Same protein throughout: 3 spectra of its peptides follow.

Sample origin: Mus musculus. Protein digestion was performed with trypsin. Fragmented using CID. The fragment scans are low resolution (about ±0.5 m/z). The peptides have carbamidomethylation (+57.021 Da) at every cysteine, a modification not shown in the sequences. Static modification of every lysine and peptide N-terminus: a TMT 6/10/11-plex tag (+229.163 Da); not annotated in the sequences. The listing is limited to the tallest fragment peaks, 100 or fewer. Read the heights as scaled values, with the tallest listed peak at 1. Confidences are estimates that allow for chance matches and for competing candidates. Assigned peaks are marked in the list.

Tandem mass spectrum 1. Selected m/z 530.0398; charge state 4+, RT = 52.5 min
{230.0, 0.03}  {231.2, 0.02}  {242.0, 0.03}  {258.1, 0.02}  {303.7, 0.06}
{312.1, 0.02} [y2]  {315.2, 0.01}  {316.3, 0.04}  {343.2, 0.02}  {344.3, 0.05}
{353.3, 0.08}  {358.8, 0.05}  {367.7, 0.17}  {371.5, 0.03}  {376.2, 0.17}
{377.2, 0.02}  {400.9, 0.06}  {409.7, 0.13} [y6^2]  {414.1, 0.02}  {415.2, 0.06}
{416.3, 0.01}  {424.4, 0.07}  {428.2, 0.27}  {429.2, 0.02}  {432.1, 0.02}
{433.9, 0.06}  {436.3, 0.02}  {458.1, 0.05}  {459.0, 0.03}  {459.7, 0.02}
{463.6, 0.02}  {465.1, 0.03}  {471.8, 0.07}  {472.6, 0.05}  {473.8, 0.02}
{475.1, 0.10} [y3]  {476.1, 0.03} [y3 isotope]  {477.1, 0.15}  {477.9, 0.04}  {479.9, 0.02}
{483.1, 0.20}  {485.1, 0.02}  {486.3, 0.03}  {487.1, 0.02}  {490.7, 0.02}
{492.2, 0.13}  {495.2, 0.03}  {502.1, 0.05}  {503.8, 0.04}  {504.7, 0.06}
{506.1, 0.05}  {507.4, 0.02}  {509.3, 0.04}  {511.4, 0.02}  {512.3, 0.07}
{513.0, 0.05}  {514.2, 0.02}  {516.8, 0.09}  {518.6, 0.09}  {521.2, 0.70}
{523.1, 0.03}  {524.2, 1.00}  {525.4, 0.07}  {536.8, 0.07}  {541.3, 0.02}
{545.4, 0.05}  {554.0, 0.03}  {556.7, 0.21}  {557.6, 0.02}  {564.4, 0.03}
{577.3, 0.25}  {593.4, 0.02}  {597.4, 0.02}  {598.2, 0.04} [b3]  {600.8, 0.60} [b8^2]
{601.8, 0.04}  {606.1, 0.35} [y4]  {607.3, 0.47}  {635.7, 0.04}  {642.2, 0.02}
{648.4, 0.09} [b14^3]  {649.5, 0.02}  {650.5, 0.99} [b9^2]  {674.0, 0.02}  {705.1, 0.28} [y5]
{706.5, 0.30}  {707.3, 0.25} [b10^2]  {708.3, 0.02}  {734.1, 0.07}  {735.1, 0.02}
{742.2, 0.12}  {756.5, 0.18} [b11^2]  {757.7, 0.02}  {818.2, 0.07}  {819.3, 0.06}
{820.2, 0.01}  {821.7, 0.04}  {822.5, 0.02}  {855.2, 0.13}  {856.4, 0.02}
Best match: RVLESEEQVLVMYHR
Match confidence: 99%

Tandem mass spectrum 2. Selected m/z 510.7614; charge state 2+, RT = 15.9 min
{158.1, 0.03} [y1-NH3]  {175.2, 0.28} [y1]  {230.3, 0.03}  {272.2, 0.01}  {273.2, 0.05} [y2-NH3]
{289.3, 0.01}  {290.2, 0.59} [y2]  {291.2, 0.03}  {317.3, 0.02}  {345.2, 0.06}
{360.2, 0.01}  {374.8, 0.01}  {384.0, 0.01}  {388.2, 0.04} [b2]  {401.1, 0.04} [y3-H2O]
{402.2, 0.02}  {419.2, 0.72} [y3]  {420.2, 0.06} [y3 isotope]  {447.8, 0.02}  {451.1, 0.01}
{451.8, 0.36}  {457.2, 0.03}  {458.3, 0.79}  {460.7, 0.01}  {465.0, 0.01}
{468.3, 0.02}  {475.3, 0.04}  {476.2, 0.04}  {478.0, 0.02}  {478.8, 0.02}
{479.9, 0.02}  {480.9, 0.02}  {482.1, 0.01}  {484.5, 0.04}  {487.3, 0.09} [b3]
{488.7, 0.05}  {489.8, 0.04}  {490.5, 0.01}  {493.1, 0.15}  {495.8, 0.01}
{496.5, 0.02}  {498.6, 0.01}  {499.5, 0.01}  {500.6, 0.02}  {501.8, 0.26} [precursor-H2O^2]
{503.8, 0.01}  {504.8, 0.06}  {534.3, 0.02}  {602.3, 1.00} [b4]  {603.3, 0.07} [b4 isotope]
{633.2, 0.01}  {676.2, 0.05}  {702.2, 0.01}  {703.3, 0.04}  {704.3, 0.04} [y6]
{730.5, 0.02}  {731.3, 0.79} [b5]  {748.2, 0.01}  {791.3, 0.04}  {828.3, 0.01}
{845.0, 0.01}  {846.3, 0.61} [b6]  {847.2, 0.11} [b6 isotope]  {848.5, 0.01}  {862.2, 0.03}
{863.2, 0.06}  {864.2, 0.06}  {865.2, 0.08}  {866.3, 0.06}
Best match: SAVDEDR
Match confidence: 99%

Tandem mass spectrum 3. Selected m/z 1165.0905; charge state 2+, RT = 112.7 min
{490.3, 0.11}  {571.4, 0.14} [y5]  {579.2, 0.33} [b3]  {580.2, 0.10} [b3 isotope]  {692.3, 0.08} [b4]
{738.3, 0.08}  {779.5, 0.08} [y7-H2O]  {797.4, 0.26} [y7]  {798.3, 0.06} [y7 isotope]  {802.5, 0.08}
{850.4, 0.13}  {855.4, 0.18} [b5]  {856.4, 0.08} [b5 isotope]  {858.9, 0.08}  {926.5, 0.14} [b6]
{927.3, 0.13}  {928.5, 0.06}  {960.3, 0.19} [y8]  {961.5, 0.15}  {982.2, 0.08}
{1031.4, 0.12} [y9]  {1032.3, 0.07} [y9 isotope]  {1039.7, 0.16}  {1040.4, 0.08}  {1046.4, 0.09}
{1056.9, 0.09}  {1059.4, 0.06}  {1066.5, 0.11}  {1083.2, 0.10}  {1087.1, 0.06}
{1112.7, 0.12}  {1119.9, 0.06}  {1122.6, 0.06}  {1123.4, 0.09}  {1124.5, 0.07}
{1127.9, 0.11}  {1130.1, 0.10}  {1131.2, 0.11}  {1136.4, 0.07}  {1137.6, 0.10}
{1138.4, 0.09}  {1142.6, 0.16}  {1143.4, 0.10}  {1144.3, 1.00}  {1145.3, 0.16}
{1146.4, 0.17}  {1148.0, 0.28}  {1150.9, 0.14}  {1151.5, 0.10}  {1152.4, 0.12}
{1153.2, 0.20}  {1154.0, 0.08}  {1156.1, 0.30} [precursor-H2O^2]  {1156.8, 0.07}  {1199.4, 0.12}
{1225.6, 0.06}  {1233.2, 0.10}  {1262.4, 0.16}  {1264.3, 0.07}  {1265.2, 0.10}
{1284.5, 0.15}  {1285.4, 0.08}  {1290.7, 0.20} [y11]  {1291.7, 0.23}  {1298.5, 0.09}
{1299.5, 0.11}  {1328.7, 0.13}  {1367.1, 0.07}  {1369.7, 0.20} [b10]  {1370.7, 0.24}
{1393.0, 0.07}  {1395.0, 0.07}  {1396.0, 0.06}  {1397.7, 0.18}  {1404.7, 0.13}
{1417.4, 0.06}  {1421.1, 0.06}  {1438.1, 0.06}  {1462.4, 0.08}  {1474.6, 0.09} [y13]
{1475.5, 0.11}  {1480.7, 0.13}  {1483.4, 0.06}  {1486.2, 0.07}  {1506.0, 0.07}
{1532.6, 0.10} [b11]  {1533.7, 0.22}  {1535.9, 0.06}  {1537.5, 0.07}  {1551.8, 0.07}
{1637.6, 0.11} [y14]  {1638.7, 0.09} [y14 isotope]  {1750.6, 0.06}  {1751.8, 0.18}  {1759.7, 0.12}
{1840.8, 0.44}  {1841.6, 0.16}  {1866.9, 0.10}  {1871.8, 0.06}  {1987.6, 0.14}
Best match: FSDIYALCVAYPEPLGER
Match confidence: 99%

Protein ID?
Cullin-2 (Cul2, Q9D4H8).

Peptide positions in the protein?
FSDIYALCVAYPEPLGER (39-56), RVLESEEQVLVMYHR (75-89), SAVDEDR (670-676).

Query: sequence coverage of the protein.
5% of the protein: 40 of 745 residues.